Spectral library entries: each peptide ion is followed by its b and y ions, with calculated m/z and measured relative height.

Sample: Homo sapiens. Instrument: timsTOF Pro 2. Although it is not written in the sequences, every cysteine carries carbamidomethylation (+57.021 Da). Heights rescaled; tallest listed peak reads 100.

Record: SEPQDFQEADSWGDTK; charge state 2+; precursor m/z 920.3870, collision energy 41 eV
420.209 (49%) = y4
606.288 (29%) = y5
693.320 (100%) = y6
704.289 (31%) = b6
808.347 (44%) = y7
879.384 (38%) = y8
961.390 (60%) = b8
1008.427 (41%) = y9

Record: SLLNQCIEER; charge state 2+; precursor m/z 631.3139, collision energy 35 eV
428.250 (35%) = b4
433.204 (64%) = y3
546.288 (50%) = y4
556.309 (53%) = b5
706.319 (100%) = y5
716.340 (33%) = b6
834.377 (49%) = y6
948.420 (94%) = y7
1061.504 (29%) = y8

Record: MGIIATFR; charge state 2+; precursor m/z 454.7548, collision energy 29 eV
302.153 (57%) = b3
494.272 (74%) = y4
607.356 (99%) = y5
720.440 (9%) = y6
734.391 (20%) = b7
777.462 (100%) = y7

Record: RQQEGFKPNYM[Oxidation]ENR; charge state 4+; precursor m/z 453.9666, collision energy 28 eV
285.167 (100%) = b2
289.162 (89%) = y2
413.226 (100%) = b3
418.204 (67%) = y3
437.730 (75%) = b7++
534.251 (44%) = y8++
542.268 (51%) = b4
543.278 (84%) = b9++
565.240 (77%) = y4
599.290 (47%) = b5
636.296 (74%) = y10++
728.303 (46%) = y5
746.358 (57%) = b6
764.846 (57%) = y12++
842.346 (63%) = y6
874.453 (40%) = b7
939.399 (48%) = y7
1067.494 (40%) = y8

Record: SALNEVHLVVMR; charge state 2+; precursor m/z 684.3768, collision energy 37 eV
405.228 (100%) = y3
504.296 (73%) = y4
515.246 (7%) = b5
617.380 (81%) = y5
754.439 (66%) = y6
1096.593 (42%) = y9

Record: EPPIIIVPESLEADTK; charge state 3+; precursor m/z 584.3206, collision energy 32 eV
434.225 (52%) = y4
437.239 (33%) = b4
495.243 (100%) = y9++
550.324 (52%) = b5
563.267 (45%) = y5
663.408 (40%) = b6
676.351 (30%) = y6
762.476 (41%) = b7
763.383 (44%) = y7
892.426 (26%) = y8
989.479 (11%) = y9

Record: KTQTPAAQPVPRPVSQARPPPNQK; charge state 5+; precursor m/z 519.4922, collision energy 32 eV
314.177 (39%) = b6++
358.208 (14%) = b3
389.214 (39%) = y3
459.256 (57%) = b4
462.251 (61%) = b9++
486.267 (35%) = y4
511.785 (63%) = b10++
583.320 (67%) = y5
627.346 (100%) = b6
638.362 (47%) = b12++
680.373 (37%) = y6
698.383 (56%) = b7
786.442 (57%) = y14++
826.442 (7%) = b8
835.976 (44%) = y15++
836.474 (27%) = y7

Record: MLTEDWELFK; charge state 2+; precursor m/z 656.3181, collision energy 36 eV
245.132 (63%) = b2
407.265 (100%) = y3
536.308 (40%) = y4
722.387 (24%) = y5
837.414 (54%) = y6
1067.504 (88%) = y8
1180.589 (69%) = y9

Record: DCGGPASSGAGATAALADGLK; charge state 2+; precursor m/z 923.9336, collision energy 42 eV
503.282 (66%) = y5
558.198 (67%) = b6
616.366 (66%) = y6
687.404 (69%) = y7
732.262 (40%) = b8
758.441 (70%) = y8
789.283 (100%) = b9
859.488 (89%) = y9
930.525 (87%) = y10
1058.584 (55%) = y12
1115.605 (74%) = y13
1160.464 (70%) = b14
1202.638 (43%) = y14